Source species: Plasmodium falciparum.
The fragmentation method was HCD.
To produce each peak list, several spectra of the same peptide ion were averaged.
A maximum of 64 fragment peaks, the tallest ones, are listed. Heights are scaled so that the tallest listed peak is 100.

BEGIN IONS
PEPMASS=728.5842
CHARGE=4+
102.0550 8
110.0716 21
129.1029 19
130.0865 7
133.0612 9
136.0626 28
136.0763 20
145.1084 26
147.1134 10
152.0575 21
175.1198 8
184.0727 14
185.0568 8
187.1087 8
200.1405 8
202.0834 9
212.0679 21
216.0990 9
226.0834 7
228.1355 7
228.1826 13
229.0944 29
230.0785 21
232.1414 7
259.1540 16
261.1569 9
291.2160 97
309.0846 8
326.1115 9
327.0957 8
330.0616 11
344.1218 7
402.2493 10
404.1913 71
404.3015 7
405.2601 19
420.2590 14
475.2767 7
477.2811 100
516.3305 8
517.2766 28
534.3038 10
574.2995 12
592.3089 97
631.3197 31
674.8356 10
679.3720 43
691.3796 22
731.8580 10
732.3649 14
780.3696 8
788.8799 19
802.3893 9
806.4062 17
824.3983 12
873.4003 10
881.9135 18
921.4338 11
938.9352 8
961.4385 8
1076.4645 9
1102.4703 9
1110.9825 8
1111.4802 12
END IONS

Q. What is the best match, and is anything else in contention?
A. [+144.1021]-SGDINTNDDK[+144.1021]NNADNNDDVDGEK[+144.1021]
Match probability: 99%

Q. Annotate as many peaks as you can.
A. 477.2811: y3; 291.2160: y1; 592.3089: y4; 404.1913: b3; 631.3197: b5; 229.0944: internal NN; 517.2766: b4; 145.1084: tag ion; 691.3796: y5; 230.0785: internal ND; 788.8799: b12²⁺; 881.9135: b14²⁺; 806.4062: y6; 420.2590: y2; 732.3649: b6; 574.2995: y4-H2O; 1111.4802: b18²⁺ 13C; 824.3983: b13²⁺; 921.4338: y7; 674.8356: b10²⁺; 402.2493: y2-H2O; 731.8580: b11²⁺; 873.4003: b14-NH3²⁺; 202.0834: internal ND-CO; 1076.4645: b9; 216.0990: internal NT; 1102.4703: b18-NH3²⁺; 200.1405: internal IN-CO; 780.3696: b12-NH3²⁺; 1110.9825: b18²⁺; 102.0550: imm. E; 961.4385: b8; 938.9352: b15²⁺; 228.1355: internal IN; 344.1218: internal DNN; 232.1414: b1